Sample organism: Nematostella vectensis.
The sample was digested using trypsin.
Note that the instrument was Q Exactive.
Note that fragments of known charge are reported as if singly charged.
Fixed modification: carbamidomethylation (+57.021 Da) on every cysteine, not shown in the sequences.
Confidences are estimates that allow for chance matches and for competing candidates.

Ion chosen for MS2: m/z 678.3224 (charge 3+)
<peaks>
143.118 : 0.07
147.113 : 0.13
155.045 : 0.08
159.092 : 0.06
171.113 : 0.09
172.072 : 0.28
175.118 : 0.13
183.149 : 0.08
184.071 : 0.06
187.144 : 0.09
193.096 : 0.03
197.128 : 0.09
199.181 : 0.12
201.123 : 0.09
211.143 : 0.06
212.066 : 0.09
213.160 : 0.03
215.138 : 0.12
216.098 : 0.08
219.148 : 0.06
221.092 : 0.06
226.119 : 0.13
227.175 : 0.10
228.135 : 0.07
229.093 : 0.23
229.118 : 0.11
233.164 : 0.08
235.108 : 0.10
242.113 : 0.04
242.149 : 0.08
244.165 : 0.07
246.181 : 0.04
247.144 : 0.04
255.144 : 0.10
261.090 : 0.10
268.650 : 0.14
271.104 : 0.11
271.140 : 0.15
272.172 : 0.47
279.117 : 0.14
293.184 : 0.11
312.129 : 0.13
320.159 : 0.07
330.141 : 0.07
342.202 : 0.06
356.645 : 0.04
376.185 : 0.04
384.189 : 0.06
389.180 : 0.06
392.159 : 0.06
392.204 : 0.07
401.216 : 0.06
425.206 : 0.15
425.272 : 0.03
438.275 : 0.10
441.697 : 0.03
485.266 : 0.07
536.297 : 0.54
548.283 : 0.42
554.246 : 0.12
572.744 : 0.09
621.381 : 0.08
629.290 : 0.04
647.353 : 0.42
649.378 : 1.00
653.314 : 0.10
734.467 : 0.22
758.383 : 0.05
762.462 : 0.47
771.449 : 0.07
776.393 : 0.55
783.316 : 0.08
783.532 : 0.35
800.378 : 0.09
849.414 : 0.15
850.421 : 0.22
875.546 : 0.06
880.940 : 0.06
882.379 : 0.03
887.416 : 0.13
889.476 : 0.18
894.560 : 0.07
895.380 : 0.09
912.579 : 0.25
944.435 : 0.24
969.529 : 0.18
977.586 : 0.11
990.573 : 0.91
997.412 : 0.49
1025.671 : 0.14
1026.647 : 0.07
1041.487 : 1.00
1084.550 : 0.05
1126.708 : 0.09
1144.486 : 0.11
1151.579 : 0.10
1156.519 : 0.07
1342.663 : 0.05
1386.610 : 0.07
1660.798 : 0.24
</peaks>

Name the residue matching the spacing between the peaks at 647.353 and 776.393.
Gap: 129.040 | Match: glutamate (E) | Residue mass: 129.043

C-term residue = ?
Arginine [R].

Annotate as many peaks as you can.
175.12 y1, 255.14 y2-NH3, 272.17 y2, 342.20 int LEV, 356.65 b6^2+, 376.19 int DFL, 384.19 y3-NH3, 392.16 b7^2+, 401.22 y3, 441.70 b8^2+, 548.28 y4, 572.74 b10^2+, 629.29 b11^2+, 647.35 y5, 758.38 y6-H2O, 776.39 y6, 783.32 b7, 882.38 b8, 889.48 y7, 944.44 y16-NH3^2+, 997.41 b9, 1144.49 b10, 1151.58 y9, 1386.61 b12

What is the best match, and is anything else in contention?
KHGNCDAVDFLEVFEPR [very strong]

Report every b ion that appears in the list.
b6, b7, b8, b9, b10, b11 and b12.

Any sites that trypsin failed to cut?
Total missed: 1 (after K1).